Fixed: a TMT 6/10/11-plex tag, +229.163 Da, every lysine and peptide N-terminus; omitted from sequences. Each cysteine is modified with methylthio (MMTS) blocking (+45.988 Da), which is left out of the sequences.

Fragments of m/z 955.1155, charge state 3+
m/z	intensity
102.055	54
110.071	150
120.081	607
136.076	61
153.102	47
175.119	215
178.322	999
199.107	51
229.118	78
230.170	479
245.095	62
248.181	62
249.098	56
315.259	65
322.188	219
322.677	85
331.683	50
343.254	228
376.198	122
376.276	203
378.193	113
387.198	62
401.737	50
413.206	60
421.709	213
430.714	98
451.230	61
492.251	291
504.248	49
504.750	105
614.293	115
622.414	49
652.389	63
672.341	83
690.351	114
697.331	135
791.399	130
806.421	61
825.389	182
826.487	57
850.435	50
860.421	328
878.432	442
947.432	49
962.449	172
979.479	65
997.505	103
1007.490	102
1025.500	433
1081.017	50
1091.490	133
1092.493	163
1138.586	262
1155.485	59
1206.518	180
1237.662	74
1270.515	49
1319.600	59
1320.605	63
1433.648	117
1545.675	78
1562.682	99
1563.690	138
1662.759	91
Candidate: LCPTTSFLVENLDEHQM(ox)YEFR
Probability: 0.99
Calculated mass: 2862.3230 Da; Precursor error: +0.6 ppm; Matched intensity: 68%; Protein: Titin (Ttn, A2ASS6); Residues: 17137-17157; Taxon: Mus musculus
Peak assignments: {"102.06": "imm E", "110.07": "imm H", "120.08": "imm F", "136.08": "imm Y", "175.12": "y1", "199.11": "int. PT", "229.12": "int. VE", "230.17": "cleaved tag", "315.26": "a1", "322.19": "y2", "343.25": "b1", "451.23": "y3", "492.25": "b2", "614.29": "y4", "672.34": "b4-H2O", "690.35": "b4", "697.33": "y5-CH4SO", "791.40": "b5", "825.39": "y6-CH4SO", "850.44": "a6", "860.42": "b6-H2O", "878.43": "b6", "962.45": "y7-CH4SO", "997.51": "a7", "1007.49": "b7-H2O", "1025.50": "b7", "1091.49": "y8-CH4SO", "1092.49": "y8-CH4SO iso1", "1138.59": "b8", "1155.49": "y8", "1206.52": "y9-CH4SO", "1237.66": "b9", "1270.52": "y9", "1319.60": "y10-CH4SO", "1320.61": "y10-CH4SO iso1", "1433.65": "y11-CH4SO", "1562.68": "y12-CH4SO", "1563.69": "y12-CH4SO iso1"}

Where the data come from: Sample origin: Mus musculus. Sample conditions: strain: C57BL/6J; material: quadriceps muscle; extract: TiO2 phosphopeptide enrichment (acetyl-lysine flow-through); sex: female; mixed groups: young, aged, aged + Corylin, pooled reference. Peptides were generated by digestion with trypsin. Recorded on Orbitrap Fusion Lumos.